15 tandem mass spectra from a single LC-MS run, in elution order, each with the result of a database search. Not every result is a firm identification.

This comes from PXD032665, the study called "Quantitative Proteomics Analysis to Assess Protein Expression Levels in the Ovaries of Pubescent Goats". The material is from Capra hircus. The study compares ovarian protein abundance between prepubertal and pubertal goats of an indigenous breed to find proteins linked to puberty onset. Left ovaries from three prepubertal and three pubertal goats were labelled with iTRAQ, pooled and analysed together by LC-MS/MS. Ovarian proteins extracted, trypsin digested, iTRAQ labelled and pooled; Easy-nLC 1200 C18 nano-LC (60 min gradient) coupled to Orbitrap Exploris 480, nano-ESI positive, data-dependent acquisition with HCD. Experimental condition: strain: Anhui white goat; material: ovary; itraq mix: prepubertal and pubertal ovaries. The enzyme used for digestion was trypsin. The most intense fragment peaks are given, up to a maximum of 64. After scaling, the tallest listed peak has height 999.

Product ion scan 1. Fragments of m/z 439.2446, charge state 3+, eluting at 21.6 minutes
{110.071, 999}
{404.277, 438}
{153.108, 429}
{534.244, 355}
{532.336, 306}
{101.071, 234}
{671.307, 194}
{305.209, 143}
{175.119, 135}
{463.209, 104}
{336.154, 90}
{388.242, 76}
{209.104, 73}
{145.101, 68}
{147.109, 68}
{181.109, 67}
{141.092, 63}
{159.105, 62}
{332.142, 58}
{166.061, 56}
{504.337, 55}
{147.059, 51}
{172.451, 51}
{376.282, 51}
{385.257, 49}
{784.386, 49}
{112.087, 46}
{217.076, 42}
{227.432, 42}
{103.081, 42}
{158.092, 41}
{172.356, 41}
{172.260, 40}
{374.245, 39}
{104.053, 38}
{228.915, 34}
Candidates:
  (+304.21)-VQIHANC(+71.04)R | 75%
Peak assignments: 101.071 imm. Q; 110.071 imm. H; 112.087 imm. R-NH3; 158.092 y1-NH3; 175.119 y1; 181.109 internal HA-CO; 209.104 internal HA; 332.142 y2-NH3; 336.154 y5(2+); 376.282 a1; 404.277 b1; 463.209 y3; 504.337 a2; 532.336 b2; 534.244 y4; 671.307 y5; 784.386 y6

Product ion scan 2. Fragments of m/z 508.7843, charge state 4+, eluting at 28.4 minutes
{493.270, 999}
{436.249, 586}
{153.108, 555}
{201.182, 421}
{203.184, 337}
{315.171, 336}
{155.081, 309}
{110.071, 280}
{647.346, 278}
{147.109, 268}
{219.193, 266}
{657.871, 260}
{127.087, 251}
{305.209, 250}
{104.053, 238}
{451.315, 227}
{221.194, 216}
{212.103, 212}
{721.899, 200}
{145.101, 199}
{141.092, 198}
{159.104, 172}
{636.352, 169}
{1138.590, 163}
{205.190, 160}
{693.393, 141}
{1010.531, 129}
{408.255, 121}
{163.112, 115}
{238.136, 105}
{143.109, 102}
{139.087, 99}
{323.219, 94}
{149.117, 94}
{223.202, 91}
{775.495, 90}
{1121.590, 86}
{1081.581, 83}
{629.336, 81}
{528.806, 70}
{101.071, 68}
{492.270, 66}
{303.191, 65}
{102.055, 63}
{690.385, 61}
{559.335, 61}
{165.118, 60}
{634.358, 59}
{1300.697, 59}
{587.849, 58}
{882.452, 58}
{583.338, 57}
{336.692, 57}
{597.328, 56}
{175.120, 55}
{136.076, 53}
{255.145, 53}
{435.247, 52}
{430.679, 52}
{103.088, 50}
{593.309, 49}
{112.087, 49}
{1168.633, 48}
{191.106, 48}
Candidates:
  (+304.21)-MGPGAAS(-18.01)GGERPNLK(+304.21) | 85%
Mods: an iTRAQ 8-plex tag on the N-terminus, dehydration on S7 and an iTRAQ 8-plex tag on K15
Peak assignments: 102.055 imm. E; 104.053 imm. M; 112.087 imm. R-NH3; 212.103 internal GPG; 305.209 whole tag; 408.255 a1; 436.249 b1; 451.315 y1; 493.270 b2; 559.335 y7(2+); 587.849 y8(2+); 629.336 b4-H2O; 647.346 b4; 657.871 y10(2+); 693.393 y11(2+); 721.899 y12(2+); 775.495 y4

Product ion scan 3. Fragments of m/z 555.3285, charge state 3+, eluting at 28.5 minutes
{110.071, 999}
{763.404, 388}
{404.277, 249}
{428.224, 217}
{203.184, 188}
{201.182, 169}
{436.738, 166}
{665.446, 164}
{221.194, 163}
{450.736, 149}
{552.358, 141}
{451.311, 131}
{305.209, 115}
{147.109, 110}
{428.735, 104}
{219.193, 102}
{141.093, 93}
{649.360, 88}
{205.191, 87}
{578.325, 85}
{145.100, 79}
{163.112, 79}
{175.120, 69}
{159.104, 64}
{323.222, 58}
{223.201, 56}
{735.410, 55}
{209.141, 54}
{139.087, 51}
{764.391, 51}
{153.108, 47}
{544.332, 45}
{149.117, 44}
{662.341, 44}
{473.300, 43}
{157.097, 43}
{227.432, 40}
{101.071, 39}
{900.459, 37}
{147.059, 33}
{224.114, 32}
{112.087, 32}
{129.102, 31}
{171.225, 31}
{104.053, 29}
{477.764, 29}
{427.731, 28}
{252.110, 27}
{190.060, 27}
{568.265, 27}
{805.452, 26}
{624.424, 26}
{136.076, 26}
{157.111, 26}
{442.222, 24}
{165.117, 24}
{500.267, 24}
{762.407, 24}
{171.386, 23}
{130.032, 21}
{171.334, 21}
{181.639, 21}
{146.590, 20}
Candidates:
  (+304.21)-VC(+71.04)ANHVITK(+304.21) | 90%
Mods: an iTRAQ 8-plex tag on the N-terminus, propionamide on C2 and an iTRAQ 8-plex tag on K9
Peak assignments: 110.071 imm. H; 224.114 internal NH-CO; 252.110 internal NH; 305.209 whole tag; 404.277 b1; 442.222 b5-NH3(2+); 450.736 b5(2+); 451.311 y1; 500.267 b6(2+); 552.358 y2; 578.325 b2; 649.360 b3; 665.446 y3; 735.410 a4; 763.404 b4; 900.459 b5

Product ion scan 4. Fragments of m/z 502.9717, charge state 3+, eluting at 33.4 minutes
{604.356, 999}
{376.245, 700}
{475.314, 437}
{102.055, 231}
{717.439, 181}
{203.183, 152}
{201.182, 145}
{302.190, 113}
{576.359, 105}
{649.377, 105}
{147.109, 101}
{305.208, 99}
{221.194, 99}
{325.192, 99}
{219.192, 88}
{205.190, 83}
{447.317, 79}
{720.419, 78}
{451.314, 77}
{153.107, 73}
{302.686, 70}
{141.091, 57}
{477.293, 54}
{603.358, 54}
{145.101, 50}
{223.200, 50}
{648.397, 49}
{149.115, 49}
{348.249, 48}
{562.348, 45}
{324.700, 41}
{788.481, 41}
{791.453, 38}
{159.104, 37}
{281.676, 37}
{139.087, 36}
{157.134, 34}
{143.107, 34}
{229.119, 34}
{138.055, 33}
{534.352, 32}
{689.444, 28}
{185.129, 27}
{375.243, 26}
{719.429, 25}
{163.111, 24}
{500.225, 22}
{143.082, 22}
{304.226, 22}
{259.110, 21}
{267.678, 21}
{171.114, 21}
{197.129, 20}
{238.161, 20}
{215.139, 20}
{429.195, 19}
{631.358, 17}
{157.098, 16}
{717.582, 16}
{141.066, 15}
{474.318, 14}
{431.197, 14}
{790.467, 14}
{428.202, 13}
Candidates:
  (+304.21)-AVELAANT(-18.01)K(+304.21) | 90%
Mods: an iTRAQ 8-plex tag on the N-terminus, dehydration on T8 and an iTRAQ 8-plex tag on K9 | From protein: Transketolase (TKT, A0A8C2SJN3) | Residues: 457-465
Peak assignments: 102.055 imm. E; 143.082 internal AA; 267.678 y2(2+); 305.208 whole tag; 324.700 y3(2+); 348.249 a1; 376.245 b1; 447.317 a2; 451.314 y1; 475.314 b2; 534.352 y2; 576.359 a3; 604.356 b3; 648.397 y3; 689.444 a4; 717.439 b4; 719.429 y4; 788.481 b5; 790.467 y5

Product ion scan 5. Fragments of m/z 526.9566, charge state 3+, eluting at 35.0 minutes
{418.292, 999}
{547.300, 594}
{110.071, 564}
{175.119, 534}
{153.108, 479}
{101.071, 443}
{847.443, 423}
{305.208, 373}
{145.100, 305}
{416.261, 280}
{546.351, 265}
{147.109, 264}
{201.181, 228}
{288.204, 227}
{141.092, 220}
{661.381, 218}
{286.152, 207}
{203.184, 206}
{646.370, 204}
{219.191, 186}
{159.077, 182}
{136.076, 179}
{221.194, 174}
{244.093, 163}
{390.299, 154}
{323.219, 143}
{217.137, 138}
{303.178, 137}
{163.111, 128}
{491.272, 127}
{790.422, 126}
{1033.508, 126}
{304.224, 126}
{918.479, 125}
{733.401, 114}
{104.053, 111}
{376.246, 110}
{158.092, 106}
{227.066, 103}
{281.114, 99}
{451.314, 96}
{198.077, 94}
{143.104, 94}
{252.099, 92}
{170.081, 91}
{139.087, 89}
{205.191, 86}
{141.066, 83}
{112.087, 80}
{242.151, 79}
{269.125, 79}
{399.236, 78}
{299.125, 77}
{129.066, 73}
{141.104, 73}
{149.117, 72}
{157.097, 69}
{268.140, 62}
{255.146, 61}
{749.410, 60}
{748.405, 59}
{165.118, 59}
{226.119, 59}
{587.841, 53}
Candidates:
  (+304.21)-IQN(+0.98)AGGSVMIQR | 99%
Mods: an iTRAQ 8-plex tag on the N-terminus and deamidation on N3
Peak assignments: 101.071 imm. Q; 104.053 imm. M; 112.087 imm. R-NH3; 129.066 internal AG; 158.092 y1-NH3; 175.119 y1; 242.151 internal IQ; 244.093 internal QN(+0.98); 286.152 y2-NH3; 303.178 y2; 390.299 a1; 399.236 y3-NH3; 416.261 y3; 418.292 b1; 546.351 b2; 547.300 y4; 646.370 y5; 661.381 b3; 733.401 y6; 790.422 y7; 847.443 y8; 918.479 y9; 1033.508 y10

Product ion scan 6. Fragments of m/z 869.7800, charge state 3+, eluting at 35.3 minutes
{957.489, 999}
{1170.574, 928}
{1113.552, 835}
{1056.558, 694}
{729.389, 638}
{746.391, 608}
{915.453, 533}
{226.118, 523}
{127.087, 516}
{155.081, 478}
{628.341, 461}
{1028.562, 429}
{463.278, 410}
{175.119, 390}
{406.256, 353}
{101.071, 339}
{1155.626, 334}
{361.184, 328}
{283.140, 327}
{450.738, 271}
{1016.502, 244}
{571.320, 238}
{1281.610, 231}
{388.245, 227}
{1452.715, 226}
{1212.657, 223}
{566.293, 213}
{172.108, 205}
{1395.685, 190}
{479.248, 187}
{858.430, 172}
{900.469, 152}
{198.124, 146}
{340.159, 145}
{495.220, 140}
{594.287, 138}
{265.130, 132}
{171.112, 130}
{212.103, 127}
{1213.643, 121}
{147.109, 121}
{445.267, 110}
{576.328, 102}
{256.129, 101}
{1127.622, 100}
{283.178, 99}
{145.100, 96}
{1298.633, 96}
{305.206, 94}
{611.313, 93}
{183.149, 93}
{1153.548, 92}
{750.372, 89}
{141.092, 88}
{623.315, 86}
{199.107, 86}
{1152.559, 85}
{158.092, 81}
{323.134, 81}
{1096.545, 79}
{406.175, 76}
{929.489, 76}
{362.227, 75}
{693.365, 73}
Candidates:
  (+304.21)-TGP(+15.99)P(+15.99)GPGGVVGPQGPTGETGPIGER | 70%
Peak assignments: 101.071 imm. Q; 127.087 internal GP-CO; 155.081 internal GP; 158.092 y1-NH3; 171.112 internal IG; 175.119 y1; 198.124 internal PQ-CO; 199.107 internal PT; 212.103 internal GPG; 226.118 internal PQ; 256.129 internal GPT; 283.140 internal GPQ; 340.159 internal GPQG; 361.184 y3; 406.256 b1; 445.267 b2-H2O; 463.278 b2; 495.220 internal P(+15.99)P(+15.99)GPGG; 571.320 y5; 576.328 b3; 611.313 y6-NH3; 628.341 y6; 729.389 y7; 746.391 b5; 858.430 y8; 900.469 b7; 915.453 y9; 957.489 b8; 1016.502 y10; 1028.562 a9; 1056.558 b9; 1113.552 y11; 1152.559 y12-H2O; 1153.548 y12-NH3; 1155.626 b10; 1170.574 y12; 1212.657 b11; 1281.610 y13-NH3; 1298.633 y13; 1395.685 y14; 1452.715 y15

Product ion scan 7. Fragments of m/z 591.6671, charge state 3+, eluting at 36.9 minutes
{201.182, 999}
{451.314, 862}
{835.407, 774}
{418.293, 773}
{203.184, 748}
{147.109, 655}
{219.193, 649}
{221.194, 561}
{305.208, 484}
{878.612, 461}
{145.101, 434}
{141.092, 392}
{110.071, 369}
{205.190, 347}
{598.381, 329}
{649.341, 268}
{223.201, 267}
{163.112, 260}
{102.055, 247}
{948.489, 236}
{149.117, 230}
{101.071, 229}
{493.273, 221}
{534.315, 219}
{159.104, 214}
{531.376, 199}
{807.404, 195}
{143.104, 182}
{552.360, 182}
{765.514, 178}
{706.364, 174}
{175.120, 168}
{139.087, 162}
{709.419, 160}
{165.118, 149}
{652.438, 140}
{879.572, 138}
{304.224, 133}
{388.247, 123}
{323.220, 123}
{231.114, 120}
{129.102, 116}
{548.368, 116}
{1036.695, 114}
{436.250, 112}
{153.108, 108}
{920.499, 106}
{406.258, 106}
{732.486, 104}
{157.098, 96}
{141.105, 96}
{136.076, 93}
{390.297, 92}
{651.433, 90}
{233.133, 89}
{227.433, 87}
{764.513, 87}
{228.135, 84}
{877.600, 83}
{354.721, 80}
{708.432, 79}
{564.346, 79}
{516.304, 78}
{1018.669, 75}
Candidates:
  (+304.21)-TQN(+0.98)GEIVQFK(+304.21) | 99%
Mods: an iTRAQ 8-plex tag on the N-terminus, deamidation on N3 and an iTRAQ 8-plex tag on K10
Peak assignments: 101.071 imm. Q; 102.055 imm. E; 406.258 b1; 451.314 y1; 516.304 b2-H2O; 534.315 b2; 598.381 y2; 649.341 b3; 706.364 b4; 708.432 y3-H2O; 709.419 y3-NH3; 835.407 b5; 920.499 a6; 948.489 b6

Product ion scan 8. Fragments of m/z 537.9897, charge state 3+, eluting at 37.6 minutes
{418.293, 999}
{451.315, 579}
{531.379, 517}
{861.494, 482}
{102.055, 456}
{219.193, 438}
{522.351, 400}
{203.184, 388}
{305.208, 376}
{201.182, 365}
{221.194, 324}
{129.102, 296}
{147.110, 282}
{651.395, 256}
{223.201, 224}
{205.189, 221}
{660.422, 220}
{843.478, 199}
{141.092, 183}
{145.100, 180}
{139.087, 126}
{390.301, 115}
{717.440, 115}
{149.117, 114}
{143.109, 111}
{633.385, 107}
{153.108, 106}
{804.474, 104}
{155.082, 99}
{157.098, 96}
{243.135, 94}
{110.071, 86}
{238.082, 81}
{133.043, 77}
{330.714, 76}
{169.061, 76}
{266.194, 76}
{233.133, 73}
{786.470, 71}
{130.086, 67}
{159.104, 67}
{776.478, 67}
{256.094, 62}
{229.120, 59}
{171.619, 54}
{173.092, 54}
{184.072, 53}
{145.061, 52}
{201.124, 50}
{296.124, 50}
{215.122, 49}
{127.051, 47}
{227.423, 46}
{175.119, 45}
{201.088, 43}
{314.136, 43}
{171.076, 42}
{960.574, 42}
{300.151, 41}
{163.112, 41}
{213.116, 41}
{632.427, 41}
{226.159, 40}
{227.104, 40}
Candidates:
  (+304.21)-ILEGSGVEAK(+304.21) isolated at M+1 | 99%
Mods: an iTRAQ 8-plex tag on the N-terminus and an iTRAQ 8-plex tag on K10
Peak assignments: 102.055 imm. E; 127.051 internal GS-H2O; 129.102 internal GV-CO; 145.061 internal GS; 157.098 internal GV; 173.092 internal EA-CO; 201.088 internal EA; 226.159 y1(2+); 390.301 a1; 418.293 b1; 451.315 y1; 522.351 y2; 531.379 b2; 632.427 a3; 633.385 y3-H2O; 651.395 y3; 660.422 b3; 717.440 b4; 776.478 a5; 786.470 b5-H2O; 804.474 b5; 843.478 b6-H2O; 861.494 b6; 960.574 b7

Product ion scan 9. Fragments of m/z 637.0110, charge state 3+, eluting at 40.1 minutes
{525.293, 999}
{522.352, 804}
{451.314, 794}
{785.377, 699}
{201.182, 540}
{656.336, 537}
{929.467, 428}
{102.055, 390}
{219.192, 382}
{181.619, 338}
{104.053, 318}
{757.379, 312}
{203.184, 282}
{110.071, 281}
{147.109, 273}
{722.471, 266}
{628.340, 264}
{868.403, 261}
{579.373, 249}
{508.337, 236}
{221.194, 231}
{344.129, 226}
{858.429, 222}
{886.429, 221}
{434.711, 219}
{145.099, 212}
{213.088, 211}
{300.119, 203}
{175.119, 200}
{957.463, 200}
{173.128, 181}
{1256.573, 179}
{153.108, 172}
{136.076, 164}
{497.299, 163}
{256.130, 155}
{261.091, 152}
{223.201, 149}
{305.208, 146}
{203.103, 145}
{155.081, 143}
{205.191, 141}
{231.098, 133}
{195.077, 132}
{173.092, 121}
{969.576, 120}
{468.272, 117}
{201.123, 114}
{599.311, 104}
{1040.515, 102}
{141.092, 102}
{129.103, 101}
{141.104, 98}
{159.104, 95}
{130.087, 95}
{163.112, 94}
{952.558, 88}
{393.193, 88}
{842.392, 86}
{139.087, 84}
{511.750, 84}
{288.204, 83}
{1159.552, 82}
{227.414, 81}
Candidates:
  (+304.21)-YM(+57.02)ETATESLAK(+304.21) | 55%
  (+304.21)-YME(+57.02)TATESLAK(+304.21) | 10%
Same sequence; the site is what is uncertain.
Peak assignments, taking the likeliest candidate: 102.055 imm. E; 104.053 imm. M; 136.076 imm. Y; 451.314 y1; 468.272 b1; 522.352 y2; 628.340 a2; 656.336 b2; 722.471 y4; 757.379 a3; 785.377 b3; 858.429 a4; 886.429 b4; 929.467 a5; 952.558 y6; 957.463 b5; 1256.573 b8-H2O

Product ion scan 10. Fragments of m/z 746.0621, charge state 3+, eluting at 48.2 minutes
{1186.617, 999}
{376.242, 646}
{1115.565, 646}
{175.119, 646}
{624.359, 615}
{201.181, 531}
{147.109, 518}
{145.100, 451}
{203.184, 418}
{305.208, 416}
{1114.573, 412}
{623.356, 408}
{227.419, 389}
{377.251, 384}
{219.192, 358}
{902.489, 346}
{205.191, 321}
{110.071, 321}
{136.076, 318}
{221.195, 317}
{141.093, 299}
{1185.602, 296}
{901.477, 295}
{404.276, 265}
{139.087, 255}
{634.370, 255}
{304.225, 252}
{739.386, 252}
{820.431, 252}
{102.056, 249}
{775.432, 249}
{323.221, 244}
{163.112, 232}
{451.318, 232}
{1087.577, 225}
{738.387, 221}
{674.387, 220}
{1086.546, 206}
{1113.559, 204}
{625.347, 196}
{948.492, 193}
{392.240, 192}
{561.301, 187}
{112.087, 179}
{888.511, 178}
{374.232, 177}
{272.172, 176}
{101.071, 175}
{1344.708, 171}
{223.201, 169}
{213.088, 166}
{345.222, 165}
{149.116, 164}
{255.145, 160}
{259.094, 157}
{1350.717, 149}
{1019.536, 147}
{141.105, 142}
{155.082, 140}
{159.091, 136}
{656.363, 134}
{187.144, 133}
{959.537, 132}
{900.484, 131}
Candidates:
  (+304.21)-SLEGEAGAQEALTLSEAVR isolated at M+1 | 99%
Mods: an iTRAQ 8-plex tag on the N-terminus
Peak assignments: 101.071 imm. Q; 102.056 imm. E; 112.087 imm. R-NH3; 175.119 y1; 345.222 y3; 392.240 b1; 561.301 y5; 634.370 b3; 656.363 y6-H2O; 674.387 y6; 775.432 y7; 820.431 b5; 888.511 y8; 948.492 b7; 959.537 y9; 1019.536 b8; 1344.708 y13

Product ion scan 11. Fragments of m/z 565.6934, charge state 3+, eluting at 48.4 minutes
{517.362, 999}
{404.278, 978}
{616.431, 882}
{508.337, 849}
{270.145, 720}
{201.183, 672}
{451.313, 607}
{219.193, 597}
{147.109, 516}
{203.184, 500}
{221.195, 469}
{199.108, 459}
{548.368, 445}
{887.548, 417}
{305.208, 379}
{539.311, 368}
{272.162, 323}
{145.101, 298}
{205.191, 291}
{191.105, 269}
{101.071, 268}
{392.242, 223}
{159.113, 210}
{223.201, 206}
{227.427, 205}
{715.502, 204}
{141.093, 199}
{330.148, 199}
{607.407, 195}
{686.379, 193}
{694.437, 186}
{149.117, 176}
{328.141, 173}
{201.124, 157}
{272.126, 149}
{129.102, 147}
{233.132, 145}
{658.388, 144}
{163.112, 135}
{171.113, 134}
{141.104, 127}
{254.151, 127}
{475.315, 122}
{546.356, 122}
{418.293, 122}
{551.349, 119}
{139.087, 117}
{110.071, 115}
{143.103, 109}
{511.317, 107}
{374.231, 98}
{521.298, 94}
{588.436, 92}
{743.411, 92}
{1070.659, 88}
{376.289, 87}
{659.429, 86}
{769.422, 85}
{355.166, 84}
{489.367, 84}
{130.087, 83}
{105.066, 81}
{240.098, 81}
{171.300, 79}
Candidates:
  (+304.21)-VIVVGDLSVGK(+304.21) isolated at M+1 | 99%
Mods: an iTRAQ 8-plex tag on the N-terminus and an iTRAQ 8-plex tag on K11 | From protein: Ras-related protein Rab-36 (RAB34, A0A8C2Y206) | Residues: 112-122
Peak assignments: 376.289 a1; 404.278 b1; 451.313 y1; 489.367 a2; 508.337 y2; 517.362 b2; 588.436 a3; 607.407 y3; 616.431 b3; 694.437 y4; 715.502 b4; 887.548 b6

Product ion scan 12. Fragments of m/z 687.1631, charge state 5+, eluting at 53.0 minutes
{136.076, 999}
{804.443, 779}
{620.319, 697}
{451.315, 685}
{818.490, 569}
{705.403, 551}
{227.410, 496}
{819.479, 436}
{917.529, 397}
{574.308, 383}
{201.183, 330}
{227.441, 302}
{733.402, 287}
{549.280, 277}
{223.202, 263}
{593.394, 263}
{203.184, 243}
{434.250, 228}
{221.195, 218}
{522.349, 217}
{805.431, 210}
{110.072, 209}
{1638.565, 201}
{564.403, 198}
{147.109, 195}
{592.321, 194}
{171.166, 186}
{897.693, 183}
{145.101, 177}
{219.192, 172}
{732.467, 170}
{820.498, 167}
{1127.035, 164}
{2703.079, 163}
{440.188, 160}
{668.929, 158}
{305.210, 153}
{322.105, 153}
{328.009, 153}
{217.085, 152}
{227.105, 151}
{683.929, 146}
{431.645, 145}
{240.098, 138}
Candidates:
  (+304.21)-EDALALYTSEAFSTN(+0.98)FK(+304.21)DPEAAK(+304.21) | 65%
  (+304.21)-EDALALYTSEAFSTNFK(+304.21)DPEAAK(+304.21) isolated at M+1 | 25%
A deamidated peptide is hard to tell from a heavier isotope of the unmodified one.
From protein: Serpin domain-containing protein (LOC102174291, A0A452E6A2) | Residues: 152-174
Peak assignments, taking the likeliest candidate: 136.076 imm. Y; 305.210 whole tag; 434.250 b1; 451.315 y1; 522.349 y2; 549.280 b2; 592.321 a3; 593.394 y3; 620.319 b3; 705.403 y4-NH3; 733.402 b4; 804.443 b5; 819.479 y5; 917.529 b6

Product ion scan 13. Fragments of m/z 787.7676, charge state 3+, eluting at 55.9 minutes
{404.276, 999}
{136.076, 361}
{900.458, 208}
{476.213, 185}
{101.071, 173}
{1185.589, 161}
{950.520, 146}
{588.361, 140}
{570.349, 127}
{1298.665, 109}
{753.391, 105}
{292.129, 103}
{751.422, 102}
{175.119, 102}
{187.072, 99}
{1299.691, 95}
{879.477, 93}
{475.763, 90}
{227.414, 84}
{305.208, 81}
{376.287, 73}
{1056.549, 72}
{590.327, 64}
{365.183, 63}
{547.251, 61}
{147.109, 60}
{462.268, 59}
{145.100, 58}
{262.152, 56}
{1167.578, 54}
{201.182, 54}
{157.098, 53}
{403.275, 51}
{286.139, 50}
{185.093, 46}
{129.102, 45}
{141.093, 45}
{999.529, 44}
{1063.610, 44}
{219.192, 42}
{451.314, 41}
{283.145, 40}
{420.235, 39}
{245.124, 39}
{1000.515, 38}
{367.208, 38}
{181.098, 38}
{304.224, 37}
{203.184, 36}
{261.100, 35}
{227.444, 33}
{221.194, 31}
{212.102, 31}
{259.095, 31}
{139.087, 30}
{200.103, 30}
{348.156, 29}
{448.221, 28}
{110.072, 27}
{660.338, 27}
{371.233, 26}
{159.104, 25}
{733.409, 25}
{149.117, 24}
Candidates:
  (+304.21)-VPSYQALLQ(+0.98)GVFYQTVSR | 50%
  (+304.21)-VPSYQALLQGVFYQTVSR isolated at M+1 | 40%
A deamidated peptide is hard to tell from a heavier isotope of the unmodified one.
Peak assignments, taking the likeliest candidate: 101.071 imm. Q; 129.102 internal GV-CO; 136.076 imm. Y; 157.098 internal GV; 175.119 y1; 185.093 internal PS; 187.072 internal Q(+0.98)G; 200.103 internal QA; 245.124 y2-NH3; 262.152 y2; 286.139 internal Q(+0.98)GV; 292.129 internal YQ; 348.156 internal PSY; 376.287 a1; 404.276 b1; 462.268 y4; 476.213 internal PSYQ; 547.251 internal PSYQA; 570.349 b3-H2O; 588.361 b3; 590.327 y5; 660.338 internal PSYQAL; 733.409 b4-H2O; 751.422 b4; 753.391 y6; 879.477 b5; 900.458 y7; 950.520 b6; 999.529 y8; 1056.549 y9; 1063.610 b7; 1167.578 y10-H2O; 1185.589 y10; 1298.665 y11

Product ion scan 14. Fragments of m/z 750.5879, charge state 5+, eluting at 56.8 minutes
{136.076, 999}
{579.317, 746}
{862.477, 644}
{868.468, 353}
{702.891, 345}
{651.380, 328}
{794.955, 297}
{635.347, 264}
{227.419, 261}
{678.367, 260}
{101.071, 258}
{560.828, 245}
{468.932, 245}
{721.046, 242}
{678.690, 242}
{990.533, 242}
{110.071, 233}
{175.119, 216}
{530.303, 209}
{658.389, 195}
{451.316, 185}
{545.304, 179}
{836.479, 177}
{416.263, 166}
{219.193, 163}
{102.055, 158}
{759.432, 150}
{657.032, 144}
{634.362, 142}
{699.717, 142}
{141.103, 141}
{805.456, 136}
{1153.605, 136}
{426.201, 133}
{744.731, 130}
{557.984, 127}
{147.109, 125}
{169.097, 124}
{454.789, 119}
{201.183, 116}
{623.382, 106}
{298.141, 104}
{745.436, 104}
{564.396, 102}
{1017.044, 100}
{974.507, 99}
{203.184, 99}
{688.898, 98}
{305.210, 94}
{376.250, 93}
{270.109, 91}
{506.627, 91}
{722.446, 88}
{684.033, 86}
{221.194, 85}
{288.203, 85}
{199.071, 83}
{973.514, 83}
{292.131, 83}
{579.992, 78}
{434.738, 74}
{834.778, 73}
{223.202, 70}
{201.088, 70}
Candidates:
  (+304.21)-GNK(+304.21)PDFHLAM(+15.99)PAEQAESFYQGFLEQLR isolated at M+1 | 95%
Mods: an iTRAQ 8-plex tag on the N-terminus, an iTRAQ 8-plex tag on K3 and oxidation on M10
Peak assignments: 101.071 imm. Q; 102.055 imm. E; 110.071 imm. H; 136.076 imm. Y; 141.103 internal PA-CO; 169.097 internal PA; 175.119 y1; 201.088 internal AE; 288.203 y2; 292.131 internal YQ; 298.141 internal PAE; 305.210 whole tag; 416.263 y3; 454.789 b3(2+); 468.932 b7(3+); 506.627 b8(3+); 530.303 b9(3+); 545.304 y4; 560.828 b5(2+); 579.317 b10(3+); 634.362 b6(2+); 635.347 b12(3+); 658.389 y5; 678.367 b13(3+); 702.891 b7(2+); 721.046 b14(3+); 744.731 b15(3+); 759.432 b8(2+); 794.955 b9(2+); 805.456 y6; 862.477 y7; 868.468 b10(2+); 973.514 y8-NH3; 990.533 y8; 1017.044 b13(2+); 1153.605 y9

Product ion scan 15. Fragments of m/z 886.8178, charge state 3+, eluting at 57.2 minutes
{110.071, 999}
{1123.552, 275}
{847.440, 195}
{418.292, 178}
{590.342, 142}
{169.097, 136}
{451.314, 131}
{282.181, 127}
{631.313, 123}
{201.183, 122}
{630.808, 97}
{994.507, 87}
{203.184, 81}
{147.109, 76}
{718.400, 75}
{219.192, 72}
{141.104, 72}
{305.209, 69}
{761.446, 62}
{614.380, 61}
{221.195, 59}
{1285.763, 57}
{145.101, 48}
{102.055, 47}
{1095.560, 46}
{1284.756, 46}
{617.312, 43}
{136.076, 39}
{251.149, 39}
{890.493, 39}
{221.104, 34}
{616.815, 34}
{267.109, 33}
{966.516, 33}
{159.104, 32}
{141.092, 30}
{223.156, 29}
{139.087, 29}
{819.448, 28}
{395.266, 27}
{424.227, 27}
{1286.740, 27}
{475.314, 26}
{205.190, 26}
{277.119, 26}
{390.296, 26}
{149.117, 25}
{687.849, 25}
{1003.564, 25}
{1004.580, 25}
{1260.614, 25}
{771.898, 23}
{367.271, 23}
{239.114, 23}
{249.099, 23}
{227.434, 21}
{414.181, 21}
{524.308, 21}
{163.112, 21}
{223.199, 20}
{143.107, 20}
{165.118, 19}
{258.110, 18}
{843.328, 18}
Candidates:
  (+304.21)-IGDQEFEHLPALLEFYK(+304.21) isolated at M+1 | 99%
Mods: an iTRAQ 8-plex tag on the N-terminus and an iTRAQ 8-plex tag on K17 | From protein: Crk-like protein (CRKL, A0A452DSI4) | Residues: 73-89
Peak assignments: 102.055 imm. E; 110.071 imm. H; 136.076 imm. Y; 169.097 internal PA; 223.156 internal HL-CO; 239.114 internal EH-CO; 249.099 internal EH-H2O; 251.149 internal HL; 267.109 internal EH; 277.119 internal EF; 282.181 internal LPA; 305.209 whole tag; 390.296 a1; 395.266 internal LPAL; 418.292 b1; 451.314 y1; 475.314 b2; 524.308 internal PALLE; 590.342 b3; 614.380 y2; 630.808 b8(2+); 631.313 b8(2+) 13C; 718.400 b4; 761.446 y3; 819.448 a5; 847.440 b5; 890.493 y4; 966.516 a6; 994.507 b6; 1003.564 y5; 1095.560 b16-NH3(2+); 1123.552 b7; 1260.614 b8; 1284.756 y8; 1285.763 y8 13C